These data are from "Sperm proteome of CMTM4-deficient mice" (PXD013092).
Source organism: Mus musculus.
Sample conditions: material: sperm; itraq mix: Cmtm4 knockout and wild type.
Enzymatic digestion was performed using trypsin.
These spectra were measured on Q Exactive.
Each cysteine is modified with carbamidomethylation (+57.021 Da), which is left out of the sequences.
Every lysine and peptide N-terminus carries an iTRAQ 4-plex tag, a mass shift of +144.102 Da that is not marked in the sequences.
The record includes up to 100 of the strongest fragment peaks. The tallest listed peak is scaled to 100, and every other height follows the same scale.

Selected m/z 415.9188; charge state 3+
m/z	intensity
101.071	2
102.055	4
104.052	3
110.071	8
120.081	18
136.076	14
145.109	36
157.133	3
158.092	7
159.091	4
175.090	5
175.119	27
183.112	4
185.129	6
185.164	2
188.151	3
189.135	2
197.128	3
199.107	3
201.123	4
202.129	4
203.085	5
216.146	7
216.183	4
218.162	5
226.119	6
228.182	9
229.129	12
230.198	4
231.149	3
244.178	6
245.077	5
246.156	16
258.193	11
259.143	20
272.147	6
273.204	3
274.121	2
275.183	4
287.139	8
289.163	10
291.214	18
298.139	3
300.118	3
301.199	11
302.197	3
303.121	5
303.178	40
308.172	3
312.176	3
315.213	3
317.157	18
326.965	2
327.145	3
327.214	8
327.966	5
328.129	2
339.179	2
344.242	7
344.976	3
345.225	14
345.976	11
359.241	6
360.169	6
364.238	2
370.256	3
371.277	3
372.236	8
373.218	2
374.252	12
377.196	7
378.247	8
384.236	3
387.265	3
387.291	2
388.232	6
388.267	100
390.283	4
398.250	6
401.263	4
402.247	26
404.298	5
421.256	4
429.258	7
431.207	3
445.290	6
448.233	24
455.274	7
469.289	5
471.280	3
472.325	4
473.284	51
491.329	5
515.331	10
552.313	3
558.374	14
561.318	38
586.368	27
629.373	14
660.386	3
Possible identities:
- LTNLVIAMAR 99%
Mods: only the fixed ones; Elemental formula: C52[13C]3H100N15[15N]O14S; Calculated mass: 1244.7397 Da; Precursor error: -4.1 ppm; Share of listed intensity explained: 34%; Bonds covered: 9 of 9; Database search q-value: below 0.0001; Protein match: A-kinase anchor protein 3 (Akap3, O88987); Protein's organism: Mus musculus; Precursor neutral mass: 1244.735 Da; Residues the ladder does not order: none
Explained peaks: b3+ 473.284 | y5+ 561.318 | cleaved tag 145.109 | b4+ 586.368 | y1+ 175.119 | y4+ 448.233 | y2+ 246.156 | a4+ 558.374 | y2-NH3+ 229.129 | b1+ 258.193 | b3-H2O+ 455.274 | y1-NH3+ 158.092 | y3+ 377.196 | a3+ 445.290 | y3-NH3+ 360.169 | b2+ 359.241 | a1+ 230.198 | imm M 104.052 | y4-NH3+ 431.207 | y6+ 660.386 | internal AMA 274.121